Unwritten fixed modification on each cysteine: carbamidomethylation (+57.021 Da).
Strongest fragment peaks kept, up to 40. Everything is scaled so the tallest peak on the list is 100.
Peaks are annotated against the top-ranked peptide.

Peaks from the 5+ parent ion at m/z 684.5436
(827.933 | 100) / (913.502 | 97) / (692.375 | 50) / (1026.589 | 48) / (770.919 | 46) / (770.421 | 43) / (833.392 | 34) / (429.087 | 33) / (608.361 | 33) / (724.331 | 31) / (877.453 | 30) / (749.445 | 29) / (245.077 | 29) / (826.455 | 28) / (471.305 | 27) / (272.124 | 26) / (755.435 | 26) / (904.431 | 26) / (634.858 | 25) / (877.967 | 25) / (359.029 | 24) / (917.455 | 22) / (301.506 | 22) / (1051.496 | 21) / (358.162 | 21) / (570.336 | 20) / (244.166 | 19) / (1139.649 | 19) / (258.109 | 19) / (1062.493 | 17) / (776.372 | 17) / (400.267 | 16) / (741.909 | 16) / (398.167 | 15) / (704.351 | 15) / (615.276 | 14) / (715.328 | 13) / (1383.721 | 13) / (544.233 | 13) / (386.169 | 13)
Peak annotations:
y2 +PK 244.166
y3 +R 400.267
y4 +A 471.305
y5 +H 608.361
y6 +F 755.435
y7 +A 826.455
y8 +S 913.502
y9 +L 1026.589
y10 +L 1139.649
y10(2+) 570.336
y11(2+) +E 634.858
y12 +D 1383.721
y12(2+) 692.375
y13(2+) +V 741.909
y14(2+) +G 770.421
y15(2+) +D 827.933
y16(2+) +V 877.453
b3 +ADA 258.109
b4 +Q 386.169
b6 +SA 544.233
b7 +A 615.276
b17(2+) 724.331
b19(2+) +FA 833.392
b17-H2O(2+) 715.328
int. DE 245.077
int. AAE 272.124
int. DEL 358.162
y14(2+) 13C 770.919
Likeliest peptide: ADAQSAAGGGPGHVAAEFAVDGVDELLSAFHARPK (prob. 99%)
Precursor mass error: +3.3 ppm; Intensity explained: 77%; Bond coverage: 20 of 34

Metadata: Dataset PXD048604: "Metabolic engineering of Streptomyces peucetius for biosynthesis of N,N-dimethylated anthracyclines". The sample comes from Streptomyces peucetius subsp. caesius. Peptides were produced with trypsin as the protease. For these measurements the instrument was Q Exactive HF and fragmentation was done by HCD.